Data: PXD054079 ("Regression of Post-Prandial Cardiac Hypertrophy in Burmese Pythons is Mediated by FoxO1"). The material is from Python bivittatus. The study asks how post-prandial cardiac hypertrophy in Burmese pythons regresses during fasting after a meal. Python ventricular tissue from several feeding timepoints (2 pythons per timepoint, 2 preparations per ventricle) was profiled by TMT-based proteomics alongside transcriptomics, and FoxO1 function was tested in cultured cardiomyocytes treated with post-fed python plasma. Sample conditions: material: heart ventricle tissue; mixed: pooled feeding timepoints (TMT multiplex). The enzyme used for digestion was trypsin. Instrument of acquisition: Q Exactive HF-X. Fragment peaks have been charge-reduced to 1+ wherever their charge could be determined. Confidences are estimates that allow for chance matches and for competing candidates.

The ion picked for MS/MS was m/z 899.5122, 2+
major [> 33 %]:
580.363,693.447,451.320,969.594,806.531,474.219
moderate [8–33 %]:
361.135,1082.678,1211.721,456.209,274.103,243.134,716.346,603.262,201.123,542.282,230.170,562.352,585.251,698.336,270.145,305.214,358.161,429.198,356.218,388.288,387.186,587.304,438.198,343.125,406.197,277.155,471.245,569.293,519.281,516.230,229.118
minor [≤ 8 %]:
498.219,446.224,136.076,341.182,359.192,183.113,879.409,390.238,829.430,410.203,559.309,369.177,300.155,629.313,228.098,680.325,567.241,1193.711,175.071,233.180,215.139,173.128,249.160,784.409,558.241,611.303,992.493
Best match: LSSADIEIYLLEK(+304.21)
Reliability: confident, 99%
Formula: C76[13C]7H137N15[15N]2O26 | Error: +0.1 ppm | Bonds covered: 10 of 12 | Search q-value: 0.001 | Neutral mass: 1797.010 Da | Order not shown by the fragments: L1-S2, S3-A4
Matched peaks:
ion	m/z
immonium Y	136.076
a2+	173.128
SS internal	175.071
b2-H2O+	183.113
b2+	201.123
IE-CO internal	215.139
DI internal	229.118
IE internal	243.134
IY-CO internal	249.160
b3-H2O+	270.145
SAD internal	274.103
IY internal	277.155
ADI internal	300.155
cleaved tag	305.214
b4-H2O+	341.182
IEI internal	356.218
DIE internal	358.161
b4+	359.192
SSAD internal	361.135
SADI internal	387.186
IYL internal	390.238
EIY internal	406.197
ADIE internal	429.198
a5+	446.224
y1+	451.320
b5-H2O+	456.209
DIEI internal	471.245
b5+	474.219
IEIY internal	519.281
a6+	559.309
y2-H2O+	562.352
b6-H2O+	569.293
y2+	580.363
b6+	587.304
y3+	693.447
b7-H2O+	698.336
b7+	716.346
y4+	806.531
b8+	829.430
y5+	969.594
b9+	992.493
y6+	1082.678
y7-H2O+	1193.711
y7+	1211.721